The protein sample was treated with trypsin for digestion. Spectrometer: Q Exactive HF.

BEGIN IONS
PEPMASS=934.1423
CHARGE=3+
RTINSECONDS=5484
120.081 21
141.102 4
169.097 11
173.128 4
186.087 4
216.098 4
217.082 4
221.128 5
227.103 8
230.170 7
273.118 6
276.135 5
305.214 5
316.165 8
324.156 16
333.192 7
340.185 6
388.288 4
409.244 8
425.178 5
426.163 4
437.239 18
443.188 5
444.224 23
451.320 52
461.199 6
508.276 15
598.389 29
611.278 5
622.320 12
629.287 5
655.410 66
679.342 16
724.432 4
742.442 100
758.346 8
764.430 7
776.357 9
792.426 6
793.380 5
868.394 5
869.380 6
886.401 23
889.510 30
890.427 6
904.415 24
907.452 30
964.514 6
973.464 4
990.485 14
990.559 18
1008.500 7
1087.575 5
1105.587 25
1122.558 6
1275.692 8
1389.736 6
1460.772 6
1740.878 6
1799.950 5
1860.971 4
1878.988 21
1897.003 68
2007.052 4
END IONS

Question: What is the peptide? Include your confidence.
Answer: TSQGSPAFQPPEIANGLDTFSGFK(+304.21) (99%)

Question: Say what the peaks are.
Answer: 120.081 -> immonium F, 141.102 -> int. PA-28, 169.097 -> int. PA, 186.087 -> int. QG, 216.098 -> int. SQ, 217.082 -> int. DT, 227.103 -> int. PE, 273.118 -> int. SQG, 276.135 -> int. FQ, 305.214 -> whole tag, 316.165 -> int. PAF, 324.156 -> int. PPE, 340.185 -> int. PEI, 437.239 -> int. PPEI, 443.188 -> b5-18, 444.224 -> int. PAFQ, 451.320 -> y1, 461.199 -> b5, 508.276 -> int. PPEIA, 598.389 -> y2, 611.278 -> b7-18, 622.320 -> int. PPEIAN, 629.287 -> b7, 655.410 -> y3, 724.432 -> y4-18, 742.442 -> y4, 758.346 -> b8-18, 776.357 -> b8, 886.401 -> b9-18, 889.510 -> y5, 904.415 -> b9, 990.559 -> y6, 1087.575 -> y7-18, 1105.587 -> y7, 1275.692 -> y9, 1389.736 -> y10, 1460.772 -> y11, 1799.950 -> y14, 1878.988 -> y15-18, 1897.003 -> y15, 2007.052 -> y16-18